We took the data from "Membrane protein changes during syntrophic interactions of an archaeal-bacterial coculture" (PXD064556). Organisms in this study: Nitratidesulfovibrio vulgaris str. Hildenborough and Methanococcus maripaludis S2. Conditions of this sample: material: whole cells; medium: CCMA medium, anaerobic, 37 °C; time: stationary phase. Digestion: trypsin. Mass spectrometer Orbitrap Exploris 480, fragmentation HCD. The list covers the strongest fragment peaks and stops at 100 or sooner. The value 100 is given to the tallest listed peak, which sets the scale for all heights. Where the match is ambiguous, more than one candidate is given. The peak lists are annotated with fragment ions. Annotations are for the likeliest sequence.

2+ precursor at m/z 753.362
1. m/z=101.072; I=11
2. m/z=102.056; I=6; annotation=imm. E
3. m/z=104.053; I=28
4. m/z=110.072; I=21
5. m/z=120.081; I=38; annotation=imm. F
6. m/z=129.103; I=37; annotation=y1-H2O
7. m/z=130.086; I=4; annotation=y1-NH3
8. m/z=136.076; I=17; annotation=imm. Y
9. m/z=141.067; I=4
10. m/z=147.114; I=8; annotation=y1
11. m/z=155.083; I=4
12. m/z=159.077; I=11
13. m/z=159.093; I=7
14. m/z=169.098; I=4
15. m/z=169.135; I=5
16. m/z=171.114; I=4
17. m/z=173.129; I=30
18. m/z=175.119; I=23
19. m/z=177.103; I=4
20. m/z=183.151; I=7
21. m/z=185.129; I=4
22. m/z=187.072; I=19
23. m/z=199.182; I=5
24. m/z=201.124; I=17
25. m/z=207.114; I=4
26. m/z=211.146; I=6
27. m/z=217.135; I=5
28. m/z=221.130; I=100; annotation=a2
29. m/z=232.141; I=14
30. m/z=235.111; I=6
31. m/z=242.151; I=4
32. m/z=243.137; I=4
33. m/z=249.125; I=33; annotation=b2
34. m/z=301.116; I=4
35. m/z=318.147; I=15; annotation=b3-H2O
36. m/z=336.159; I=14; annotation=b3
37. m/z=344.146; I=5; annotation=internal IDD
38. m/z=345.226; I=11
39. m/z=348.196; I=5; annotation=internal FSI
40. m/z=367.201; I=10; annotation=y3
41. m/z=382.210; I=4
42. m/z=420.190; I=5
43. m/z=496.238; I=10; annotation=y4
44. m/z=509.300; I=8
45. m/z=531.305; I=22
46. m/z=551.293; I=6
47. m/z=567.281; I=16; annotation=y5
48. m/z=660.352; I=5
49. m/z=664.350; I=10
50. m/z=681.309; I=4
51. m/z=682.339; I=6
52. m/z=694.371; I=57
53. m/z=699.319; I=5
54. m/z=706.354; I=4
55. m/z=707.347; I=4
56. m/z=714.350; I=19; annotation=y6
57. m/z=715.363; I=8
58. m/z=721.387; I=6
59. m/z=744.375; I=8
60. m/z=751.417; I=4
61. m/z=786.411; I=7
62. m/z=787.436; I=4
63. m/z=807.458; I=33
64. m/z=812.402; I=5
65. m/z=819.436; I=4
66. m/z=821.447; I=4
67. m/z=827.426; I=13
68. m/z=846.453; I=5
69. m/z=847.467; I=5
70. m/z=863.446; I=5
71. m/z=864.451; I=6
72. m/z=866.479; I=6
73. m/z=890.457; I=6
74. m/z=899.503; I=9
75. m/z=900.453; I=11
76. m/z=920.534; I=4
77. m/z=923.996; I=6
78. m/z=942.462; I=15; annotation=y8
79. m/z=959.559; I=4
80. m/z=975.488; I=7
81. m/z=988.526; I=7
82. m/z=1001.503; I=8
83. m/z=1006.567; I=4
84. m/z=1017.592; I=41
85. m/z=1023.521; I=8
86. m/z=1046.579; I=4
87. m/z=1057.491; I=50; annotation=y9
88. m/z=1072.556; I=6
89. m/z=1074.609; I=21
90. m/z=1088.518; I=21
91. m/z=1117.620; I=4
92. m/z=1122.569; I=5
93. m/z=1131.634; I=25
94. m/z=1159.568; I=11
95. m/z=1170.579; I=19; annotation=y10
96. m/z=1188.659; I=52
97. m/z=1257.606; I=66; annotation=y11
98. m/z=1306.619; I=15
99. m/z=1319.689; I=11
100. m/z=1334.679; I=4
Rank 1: TFSIDDLFAEGYK
Confidence in the match: 0.99
Theoretical neutral mass: 1504.7086 Da | Bonds covered: 9 of 12 | Protein: Glutamate synthase, small subunit (gltA, Q728X6) | Residues: 228-240 | Species: Nitratidesulfovibrio vulgaris
Likely co-fragmented peptide: GEMGGGPIIYWLGR, 2+, precursor 753.39. Ions: y1 175.119, b2 187.072, y2 232.141, y3 345.226, y4 531.305, y5 694.371, b8 699.319, y6 807.458, b9 812.402, y8 1017.592, y9 1074.609, y10 1131.634, y11 1188.659